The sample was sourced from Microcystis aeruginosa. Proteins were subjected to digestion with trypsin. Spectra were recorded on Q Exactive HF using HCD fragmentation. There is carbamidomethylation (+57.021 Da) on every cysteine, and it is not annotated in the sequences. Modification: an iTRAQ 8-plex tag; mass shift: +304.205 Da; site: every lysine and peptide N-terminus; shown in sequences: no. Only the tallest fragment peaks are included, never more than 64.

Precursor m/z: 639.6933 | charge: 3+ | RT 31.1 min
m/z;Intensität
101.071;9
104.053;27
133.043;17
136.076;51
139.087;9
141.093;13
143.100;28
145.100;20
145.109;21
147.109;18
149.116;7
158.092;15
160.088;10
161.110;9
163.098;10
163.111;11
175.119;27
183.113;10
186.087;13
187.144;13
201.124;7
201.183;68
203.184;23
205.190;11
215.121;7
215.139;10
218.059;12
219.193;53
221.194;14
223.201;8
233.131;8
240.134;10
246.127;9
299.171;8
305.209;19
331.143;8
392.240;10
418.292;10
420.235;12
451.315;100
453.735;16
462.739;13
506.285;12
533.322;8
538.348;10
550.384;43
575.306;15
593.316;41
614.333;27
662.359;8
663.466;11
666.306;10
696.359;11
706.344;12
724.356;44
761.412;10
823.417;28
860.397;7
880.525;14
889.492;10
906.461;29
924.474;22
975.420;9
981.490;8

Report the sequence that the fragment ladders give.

A precursor at m/z 639.6933 with charge 3+ means a neutral mass of 1916.058 Da.

The y series is read from the C-terminus and starts from water plus a proton (19.018):
y1 451.315: +432.297 = K(+304.21)
y2 550.384: +99.069 = V
y3 663.466: +113.082 = L/I
y5 880.525: +217.059 = a gap that could be C(+57.02) + G
MH+ - last y ion: 1036.54 = a gap of unknown composition

b ions in order from the N-terminus, measured from a proton (1.007):
b1 392.240: +391.233 = S with the terminal +304.21
b2 506.285: +114.045 = N
b3 593.316: +87.031 = S
b4 724.356: +131.040 = M
b5 823.417: +99.061 = V
b6 924.474: +101.057 = T

The complement of y 880.525 lies 113.07 from b 924.474: L/I

Combined: SNSMVTL<gap 217.059>LVK. These steps give only the mass of each gap. Each L may be isoleucine.

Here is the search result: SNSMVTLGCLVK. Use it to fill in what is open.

Gap 217.059 -> GC[Carbamidomethyl] (217.052)
The peptide's calculated mass is 1916.068 Da.

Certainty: very strong, 99%
Peak assignments:
| m/z | ion |
|---|---|
| 104.053 | imm M |
| 133.043 | imm C(cam) |
| 305.209 | tag ion |
| 331.143 | internal LGC |
| 392.240 | b1+ |
| 451.315 | y1+ |
| 506.285 | b2+ |
| 550.384 | y2+ |
| 575.306 | b3-H2O+ |
| 593.316 | b3+ |
| 663.466 | y3+ |
| 696.359 | a4+ |
| 706.344 | b4-H2O+ |
| 724.356 | b4+ |
| 823.417 | b5+ |
| 880.525 | y5+ |
| 906.461 | b6-H2O+ |
| 924.474 | b6+ |